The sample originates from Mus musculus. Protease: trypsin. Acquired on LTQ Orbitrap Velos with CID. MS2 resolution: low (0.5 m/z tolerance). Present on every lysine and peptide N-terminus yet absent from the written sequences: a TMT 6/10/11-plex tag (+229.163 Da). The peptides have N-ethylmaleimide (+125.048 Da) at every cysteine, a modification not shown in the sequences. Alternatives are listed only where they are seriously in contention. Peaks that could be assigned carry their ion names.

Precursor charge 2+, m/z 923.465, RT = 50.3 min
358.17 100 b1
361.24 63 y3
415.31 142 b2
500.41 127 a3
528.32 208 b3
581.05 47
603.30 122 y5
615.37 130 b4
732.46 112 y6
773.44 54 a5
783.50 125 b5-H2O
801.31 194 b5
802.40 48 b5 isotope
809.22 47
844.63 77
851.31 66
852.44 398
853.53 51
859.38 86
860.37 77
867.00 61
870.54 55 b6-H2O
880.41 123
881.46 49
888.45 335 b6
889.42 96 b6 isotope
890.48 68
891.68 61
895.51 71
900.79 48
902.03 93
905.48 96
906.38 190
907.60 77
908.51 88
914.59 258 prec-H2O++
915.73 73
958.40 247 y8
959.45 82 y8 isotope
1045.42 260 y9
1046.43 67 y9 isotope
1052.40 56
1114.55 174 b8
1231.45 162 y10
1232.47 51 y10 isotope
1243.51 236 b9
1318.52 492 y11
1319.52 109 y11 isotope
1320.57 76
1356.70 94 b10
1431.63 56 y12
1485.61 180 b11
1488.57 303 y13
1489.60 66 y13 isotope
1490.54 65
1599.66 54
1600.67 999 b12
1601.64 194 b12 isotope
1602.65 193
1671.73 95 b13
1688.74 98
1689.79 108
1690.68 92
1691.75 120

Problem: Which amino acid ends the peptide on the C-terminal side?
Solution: The residue is arginine (R).

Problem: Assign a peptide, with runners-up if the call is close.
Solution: QGISWSPEEIEDAR
Confidence in the match: 0.99

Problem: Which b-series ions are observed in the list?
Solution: b1, b2, b3, b4, b5, b6, b8, b9, b10, b11, b12 and b13.

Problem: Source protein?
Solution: Zinc fingers and homeoboxes protein 3 (Zhx3, Q8C0Q2), residues 355 to 368.

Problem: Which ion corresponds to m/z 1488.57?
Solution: m/z 1488.57 is identified as y13, representing the last 13 residues (GISWSPEEIEDAR), charge 1+.

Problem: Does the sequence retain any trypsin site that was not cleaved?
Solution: None present.